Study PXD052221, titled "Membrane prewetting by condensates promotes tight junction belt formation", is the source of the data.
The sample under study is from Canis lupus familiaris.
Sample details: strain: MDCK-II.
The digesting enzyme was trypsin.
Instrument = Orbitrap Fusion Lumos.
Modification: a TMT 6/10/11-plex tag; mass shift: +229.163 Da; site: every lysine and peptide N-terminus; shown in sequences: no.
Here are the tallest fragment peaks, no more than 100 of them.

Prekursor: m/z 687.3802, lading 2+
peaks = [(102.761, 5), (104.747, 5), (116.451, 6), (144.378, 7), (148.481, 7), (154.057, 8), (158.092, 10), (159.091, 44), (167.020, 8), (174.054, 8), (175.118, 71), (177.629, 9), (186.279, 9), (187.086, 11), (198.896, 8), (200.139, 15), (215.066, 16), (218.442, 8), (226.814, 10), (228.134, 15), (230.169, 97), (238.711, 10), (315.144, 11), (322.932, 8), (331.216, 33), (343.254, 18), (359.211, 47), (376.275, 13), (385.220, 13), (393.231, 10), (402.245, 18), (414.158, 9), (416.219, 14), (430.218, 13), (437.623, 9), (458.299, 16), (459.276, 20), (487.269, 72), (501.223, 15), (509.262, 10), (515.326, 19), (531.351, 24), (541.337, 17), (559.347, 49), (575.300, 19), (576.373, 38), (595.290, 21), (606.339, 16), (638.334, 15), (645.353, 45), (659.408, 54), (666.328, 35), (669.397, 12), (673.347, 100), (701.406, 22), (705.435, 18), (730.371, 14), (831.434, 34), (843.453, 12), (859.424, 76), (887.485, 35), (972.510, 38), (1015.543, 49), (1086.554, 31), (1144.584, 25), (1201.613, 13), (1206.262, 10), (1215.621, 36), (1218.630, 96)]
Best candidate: EQWWLNLR
How sure: 99%
Modified residues: only the fixed ones
Molecular formula: C62[13C]4H97N16[15N]O15
Precursor mass error: +0.3 ppm
Backbone bonds with an ion: 7 of 7
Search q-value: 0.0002
Observed mass: 1372.746 Da
Identified fragments:
158.092 → y1-NH3
159.091 → W immonium
175.118 → y1
200.139 → int(LN-CO)
228.134 → int(LN)
230.169 → intact tag
315.144 → int(QW)
331.216 → a1
359.211 → b1
385.220 → y3-NH3
402.245 → y3
459.276 → a2
487.269 → b2
501.223 → int(QWW)
515.326 → y4
645.353 → a3
673.347 → b3
701.406 → y5
831.434 → a4
859.424 → b4
887.485 → y6
972.510 → b5
1015.543 → y7
1086.554 → b6